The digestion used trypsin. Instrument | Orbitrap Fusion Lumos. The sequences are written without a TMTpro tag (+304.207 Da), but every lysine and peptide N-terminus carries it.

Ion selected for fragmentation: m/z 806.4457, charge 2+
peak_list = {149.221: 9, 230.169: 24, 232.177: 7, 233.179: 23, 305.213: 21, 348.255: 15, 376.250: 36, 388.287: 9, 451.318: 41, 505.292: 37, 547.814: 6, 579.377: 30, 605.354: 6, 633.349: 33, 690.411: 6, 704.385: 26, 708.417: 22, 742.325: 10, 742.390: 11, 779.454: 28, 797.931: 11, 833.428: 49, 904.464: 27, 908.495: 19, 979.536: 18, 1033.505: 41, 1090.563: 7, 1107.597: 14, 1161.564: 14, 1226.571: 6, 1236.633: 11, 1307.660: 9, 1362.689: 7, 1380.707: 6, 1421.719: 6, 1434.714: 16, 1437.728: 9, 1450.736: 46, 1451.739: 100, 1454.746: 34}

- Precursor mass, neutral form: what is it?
  The value is 1610.877 Da, the product of (m/z − 1.00728) and 2.

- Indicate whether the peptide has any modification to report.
  No, none.

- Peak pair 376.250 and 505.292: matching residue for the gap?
  The match is glutamate (E): gap 129.042, residue mass 129.043.

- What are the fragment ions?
  451.32 -> y(1) +K, 579.38 -> y(2) +Q, 708.42 -> y(3) +E, 779.45 -> y(4) +A, 908.50 -> y(5) +E, 979.54 -> y(6) +A, 1107.60 -> y(7) +Q, 1236.63 -> y(8) +E, 376.25 -> b(1) +A, 505.29 -> b(2) +E, 633.35 -> b(3) +Q, 704.39 -> b(4) +A, 833.43 -> b(5) +E, 904.46 -> b(6) +A, 1033.51 -> b(7) +E, 1161.56 -> b(8) +Q, 690.41 -> y(3)-18, 1090.56 -> y(7)-17, 348.26 -> a(1), 605.35 -> a(3), 797.93 -> precursor-17^2+, 305.21 -> intact tag

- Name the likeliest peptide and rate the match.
  AEQAEAEQK
Match probability: 99%

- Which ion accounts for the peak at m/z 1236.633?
  That's y(8) at m/z 1236.633, in other words the last 8 residues (EQAEAEQK), charge 1+.

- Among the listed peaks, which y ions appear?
  y1, y2, y3, y4, y5, y6, y7 and y8.

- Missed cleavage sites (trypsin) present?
  None.